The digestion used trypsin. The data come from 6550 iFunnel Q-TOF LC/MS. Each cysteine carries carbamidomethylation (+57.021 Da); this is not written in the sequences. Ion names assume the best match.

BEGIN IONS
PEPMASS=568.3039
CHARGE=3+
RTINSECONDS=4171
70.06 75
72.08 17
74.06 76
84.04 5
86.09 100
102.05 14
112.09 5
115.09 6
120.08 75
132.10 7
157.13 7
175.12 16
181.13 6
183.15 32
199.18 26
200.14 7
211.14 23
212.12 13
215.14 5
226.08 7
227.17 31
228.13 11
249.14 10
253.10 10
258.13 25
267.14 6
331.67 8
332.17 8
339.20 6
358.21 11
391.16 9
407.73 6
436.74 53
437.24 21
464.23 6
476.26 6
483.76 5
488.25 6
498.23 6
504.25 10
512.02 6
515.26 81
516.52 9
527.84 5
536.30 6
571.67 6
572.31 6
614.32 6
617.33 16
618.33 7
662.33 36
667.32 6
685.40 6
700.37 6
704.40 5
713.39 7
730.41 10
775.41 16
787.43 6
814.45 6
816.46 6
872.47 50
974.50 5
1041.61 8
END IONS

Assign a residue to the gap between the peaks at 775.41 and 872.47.
That is a gap of 97.06, so it matches proline (P) (residue mass 97.05).

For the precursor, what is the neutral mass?
Subtract 1.00728 from the m/z and multiply the result by 3: 1701.890 Da.

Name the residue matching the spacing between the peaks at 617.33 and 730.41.
That is a gap of 113.08, so it matches leucine or isoleucine (L/I) (residue mass 113.08).

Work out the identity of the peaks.
175.12 = y1; 515.26 = y4; 258.13 = y4++; 662.33 = y5; 331.67 = y5++; 775.41 = y6; 872.47 = y7; 436.74 = y7++; 227.17 = b2; 617.33 = b5; 730.41 = b6; 1041.61 = b9; 498.23 = y4-NH3; 713.39 = b6-NH3; 199.18 = a2; 211.14 = int(PL); 215.14 = int(LT); 358.21 = int(PLF); 391.16 = int(FEN); 504.25 = int(LFEN); 70.06 = imm(P); 86.09 = imm(L/I); 102.05 = imm(E); 112.09 = imm(R-NH3); 120.08 = imm(F)

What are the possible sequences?
ILFENLTPLFPNER (almost certain)

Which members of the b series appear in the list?
b2, b5, b6 and b9.

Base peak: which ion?
The annotation at m/z 86.09 is imm(L/I), which stands for the immonium ion of leucine or isoleucine.

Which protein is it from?
Transcription termination factor Rho (rho, A0ABR6V9X7), residues 131 to 144.

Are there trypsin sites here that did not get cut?
None were missed.